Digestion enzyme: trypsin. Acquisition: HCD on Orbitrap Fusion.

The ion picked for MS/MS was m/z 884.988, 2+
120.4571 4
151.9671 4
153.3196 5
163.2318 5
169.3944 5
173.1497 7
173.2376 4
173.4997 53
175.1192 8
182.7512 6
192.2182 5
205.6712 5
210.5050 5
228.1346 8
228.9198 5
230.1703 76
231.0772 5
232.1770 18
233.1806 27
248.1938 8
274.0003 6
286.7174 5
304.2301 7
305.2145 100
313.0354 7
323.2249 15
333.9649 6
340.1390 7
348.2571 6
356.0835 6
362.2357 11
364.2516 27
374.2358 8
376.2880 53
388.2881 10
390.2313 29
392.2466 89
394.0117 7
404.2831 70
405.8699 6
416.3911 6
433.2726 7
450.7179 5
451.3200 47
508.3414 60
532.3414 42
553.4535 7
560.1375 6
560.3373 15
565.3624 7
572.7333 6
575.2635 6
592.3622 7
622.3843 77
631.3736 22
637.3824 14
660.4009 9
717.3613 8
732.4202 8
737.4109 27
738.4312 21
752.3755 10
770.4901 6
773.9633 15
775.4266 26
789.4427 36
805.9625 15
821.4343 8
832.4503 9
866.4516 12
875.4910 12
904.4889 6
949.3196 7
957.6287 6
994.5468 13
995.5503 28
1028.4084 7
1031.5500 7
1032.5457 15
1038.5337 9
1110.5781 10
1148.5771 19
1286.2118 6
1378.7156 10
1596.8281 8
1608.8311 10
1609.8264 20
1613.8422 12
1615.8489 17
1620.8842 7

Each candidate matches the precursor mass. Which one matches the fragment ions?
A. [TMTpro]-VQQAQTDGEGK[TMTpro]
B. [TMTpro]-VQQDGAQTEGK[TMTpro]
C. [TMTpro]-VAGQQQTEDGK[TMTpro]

B
b and y ions matched: 7 for A, 11 for B and 5 for C.

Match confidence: confident
Annotation: y1 at 451.3200, y2 at 508.3414, y3 at 637.3824, y4 at 738.4312, y7 at 994.5468, b1 at 404.2831, b2 at 532.3414, b3 at 660.4009, b4 at 775.4266, b5 at 832.4503, b7 at 1031.5500, a1 at 376.2880, intact tag at 305.2145